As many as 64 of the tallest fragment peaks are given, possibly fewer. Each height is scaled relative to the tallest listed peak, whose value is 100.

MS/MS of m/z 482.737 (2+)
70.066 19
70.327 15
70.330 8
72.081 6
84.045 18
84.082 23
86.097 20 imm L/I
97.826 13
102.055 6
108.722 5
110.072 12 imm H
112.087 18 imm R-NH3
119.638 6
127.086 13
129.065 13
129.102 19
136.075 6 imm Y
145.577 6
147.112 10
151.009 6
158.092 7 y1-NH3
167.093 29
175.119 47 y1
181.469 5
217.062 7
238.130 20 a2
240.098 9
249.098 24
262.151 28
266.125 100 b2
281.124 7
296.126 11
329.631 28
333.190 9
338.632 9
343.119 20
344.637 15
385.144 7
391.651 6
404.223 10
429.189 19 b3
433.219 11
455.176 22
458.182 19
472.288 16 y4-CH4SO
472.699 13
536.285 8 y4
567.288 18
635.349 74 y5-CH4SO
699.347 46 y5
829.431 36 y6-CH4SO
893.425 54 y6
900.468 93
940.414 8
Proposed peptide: AH(+57.02)YLM(+15.99)TR
ID confidence: 60%
Other contenders: (+57.02)-AHYLM(+15.99)TR, probability 30%
Same sequence; the site is what is uncertain.
From protein: Pyruvate dehydrogenase E1 component (aceE, Q59637) | Species: Pseudomonas aeruginosa | Precursor neutral mass: 963.459 Da

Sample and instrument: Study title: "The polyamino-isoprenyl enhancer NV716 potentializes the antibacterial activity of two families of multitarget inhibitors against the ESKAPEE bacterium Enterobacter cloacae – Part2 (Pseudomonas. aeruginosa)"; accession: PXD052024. The sample originates from Pseudomonas aeruginosa BWHPSA046. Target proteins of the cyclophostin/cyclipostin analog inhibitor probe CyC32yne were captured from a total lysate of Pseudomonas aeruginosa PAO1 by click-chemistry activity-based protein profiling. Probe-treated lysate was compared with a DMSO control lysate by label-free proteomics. Experimental condition: strain: PAO1; material: total cell lysate; extract: streptavidin enrichment of desthiobiotin-clicked proteins. For digestion, trypsin was used. What were the spectra measured on? Q Exactive Plus. Peaks come from MaxQuant's processed lists, in which most multiply charged fragments are given as 1+.